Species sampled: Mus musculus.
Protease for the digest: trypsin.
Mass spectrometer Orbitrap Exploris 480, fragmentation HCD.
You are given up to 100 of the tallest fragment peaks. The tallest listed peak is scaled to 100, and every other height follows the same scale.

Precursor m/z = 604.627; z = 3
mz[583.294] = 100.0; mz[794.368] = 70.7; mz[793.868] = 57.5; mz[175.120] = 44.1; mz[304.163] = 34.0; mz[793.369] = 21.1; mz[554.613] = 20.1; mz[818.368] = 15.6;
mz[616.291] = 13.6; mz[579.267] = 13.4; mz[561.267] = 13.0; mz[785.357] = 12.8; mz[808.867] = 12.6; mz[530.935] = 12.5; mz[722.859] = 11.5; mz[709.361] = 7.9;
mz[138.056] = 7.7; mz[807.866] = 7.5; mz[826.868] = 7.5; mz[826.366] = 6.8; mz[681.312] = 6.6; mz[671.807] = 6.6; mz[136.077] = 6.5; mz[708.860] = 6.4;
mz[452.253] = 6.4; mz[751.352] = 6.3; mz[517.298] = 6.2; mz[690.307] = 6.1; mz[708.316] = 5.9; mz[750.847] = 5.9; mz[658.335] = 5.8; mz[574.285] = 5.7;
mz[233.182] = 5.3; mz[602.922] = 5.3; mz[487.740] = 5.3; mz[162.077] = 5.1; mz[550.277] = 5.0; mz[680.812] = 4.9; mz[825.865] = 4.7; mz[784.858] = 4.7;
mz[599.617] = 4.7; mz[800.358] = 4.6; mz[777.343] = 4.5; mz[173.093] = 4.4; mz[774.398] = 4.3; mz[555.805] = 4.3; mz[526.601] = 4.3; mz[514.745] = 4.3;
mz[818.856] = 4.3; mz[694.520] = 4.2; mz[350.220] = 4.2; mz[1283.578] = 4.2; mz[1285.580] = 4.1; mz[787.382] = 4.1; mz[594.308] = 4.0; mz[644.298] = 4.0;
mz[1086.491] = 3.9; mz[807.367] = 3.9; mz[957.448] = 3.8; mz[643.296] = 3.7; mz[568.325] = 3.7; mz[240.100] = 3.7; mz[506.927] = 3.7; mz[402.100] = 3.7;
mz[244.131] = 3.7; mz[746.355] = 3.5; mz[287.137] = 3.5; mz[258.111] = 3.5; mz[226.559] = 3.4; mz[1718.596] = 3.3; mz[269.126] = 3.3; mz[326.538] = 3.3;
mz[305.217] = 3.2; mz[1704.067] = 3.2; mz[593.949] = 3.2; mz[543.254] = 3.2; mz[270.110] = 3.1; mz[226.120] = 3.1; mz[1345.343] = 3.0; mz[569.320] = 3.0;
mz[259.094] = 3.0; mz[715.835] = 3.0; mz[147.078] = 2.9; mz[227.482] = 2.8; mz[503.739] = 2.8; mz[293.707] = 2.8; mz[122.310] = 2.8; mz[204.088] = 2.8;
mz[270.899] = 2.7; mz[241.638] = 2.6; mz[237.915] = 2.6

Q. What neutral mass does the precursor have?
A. 1810.859 Da, the result of (m/z minus 1.00728) times 3.

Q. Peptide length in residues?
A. The peptide is 11 residues long.

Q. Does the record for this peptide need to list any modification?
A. Yes, the following: a TMTpro tag on the N-terminus and oxidation on M1.

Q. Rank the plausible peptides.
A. [TMTpro]-M[Oxidation]EQERQEQEER
Confidence: high, 99%

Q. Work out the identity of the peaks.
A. y1 175.12, y2-NH3 287.14, y2 304.16, whole tag 305.22, b1 452.25, y7^2+ 487.74, b2-CH4SO 517.30, y4-H2O 543.25, y4 561.27, p-CH4SO^3+ 583.29, y9^2+ 616.29, y10-H2O^2+ 671.81, y10^2+ 680.81, y10^2+ iso1 681.31, y5 690.31, b3 709.36, b4-CH4SO 774.40, y6-H2O 800.36, y6 818.37, y7-NH3 957.45, y8-NH3 1086.49